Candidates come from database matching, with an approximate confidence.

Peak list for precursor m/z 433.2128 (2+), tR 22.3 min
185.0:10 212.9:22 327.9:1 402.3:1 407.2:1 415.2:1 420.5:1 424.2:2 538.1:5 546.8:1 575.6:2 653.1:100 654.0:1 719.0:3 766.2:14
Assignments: y4 at 538.1; y5 at 653.1; y6 at 766.2; b2 at 212.9; b6 at 719.0; a2 at 185.0; y5 13C at 654.0
Likeliest peptide: VLDMMEK 99%
Molecular formula: C36H64N8O12S2 | Theoretical neutral mass: 864.4085 Da | Explained intensity: 93% | From protein: Uncharacterized protein (Amuc_0126, B2ULS6) | Organism: Akkermansia muciniphila | Observed mass: 864.411 Da | Residues whose order the peaks leave open: M4-E6

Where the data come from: The sample originates from Akkermansia muciniphila ATCC BAA-835. Experimental condition: strain: Muc T (ATCC BAA-835); material: cells; genotype: wild type; medium: basal medium with 0.5% purified mucin; time: 15 h. Digestion protease: trypsin. The spectra come from LTQ Orbitrap, and fragmentation was by CID. Fragment m/z values are accurate only to about 0.5.